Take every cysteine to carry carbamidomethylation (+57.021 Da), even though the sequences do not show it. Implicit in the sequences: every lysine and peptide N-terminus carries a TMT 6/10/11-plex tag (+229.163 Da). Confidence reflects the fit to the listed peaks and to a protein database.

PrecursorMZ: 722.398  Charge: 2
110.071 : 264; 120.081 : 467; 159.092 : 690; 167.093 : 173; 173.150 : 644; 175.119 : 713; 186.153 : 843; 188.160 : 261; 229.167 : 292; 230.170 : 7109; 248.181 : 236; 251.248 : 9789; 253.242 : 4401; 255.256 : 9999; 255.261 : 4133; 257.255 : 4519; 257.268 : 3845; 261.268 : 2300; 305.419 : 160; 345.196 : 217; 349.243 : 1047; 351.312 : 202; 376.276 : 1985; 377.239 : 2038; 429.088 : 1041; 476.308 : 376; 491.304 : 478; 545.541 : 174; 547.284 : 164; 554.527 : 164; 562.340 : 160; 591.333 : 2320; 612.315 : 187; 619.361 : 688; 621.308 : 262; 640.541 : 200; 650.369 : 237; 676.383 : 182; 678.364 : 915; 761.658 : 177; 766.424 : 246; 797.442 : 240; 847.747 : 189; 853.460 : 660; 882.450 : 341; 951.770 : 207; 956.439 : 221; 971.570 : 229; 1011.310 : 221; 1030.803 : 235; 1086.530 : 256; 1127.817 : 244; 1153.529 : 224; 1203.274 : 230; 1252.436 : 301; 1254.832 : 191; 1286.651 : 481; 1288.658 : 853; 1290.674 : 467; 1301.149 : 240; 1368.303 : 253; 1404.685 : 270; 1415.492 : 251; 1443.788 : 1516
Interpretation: FVDSFGADK, 0.99
Mods: only the fixed ones
Intensity explained: 28%
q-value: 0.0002
Protein's organism: Cyprinodon variegatus
Neutral mass: 1442.781 Da
Order taken from the database: none
Peaks accounted for:
y1	376.276
y2	491.304
y3	562.340
y4	619.361
y5	766.424
y6	853.460
b1	377.239
b2	476.308
b3	591.333
b4	678.364
b6	882.450
a1	349.243
a4	650.369
precursor	1443.788
immonium F	120.081
intact tag	230.170

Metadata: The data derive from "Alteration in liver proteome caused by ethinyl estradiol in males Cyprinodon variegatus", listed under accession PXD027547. The sample comes from Cyprinodon variegatus. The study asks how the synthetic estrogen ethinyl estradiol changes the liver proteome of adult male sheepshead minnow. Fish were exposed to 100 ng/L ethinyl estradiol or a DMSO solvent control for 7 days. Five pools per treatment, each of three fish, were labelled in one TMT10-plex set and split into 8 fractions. Conditions of this sample: run type: fraction series; material: liver; sex: male; TMT mix: 5 ethinyl estradiol 100 ng/L pools and 5 solvent control (DMSO) pools; time: 7 days exposure. Protease for the digest: trypsin. Source instrument: LTQ Orbitrap Elite.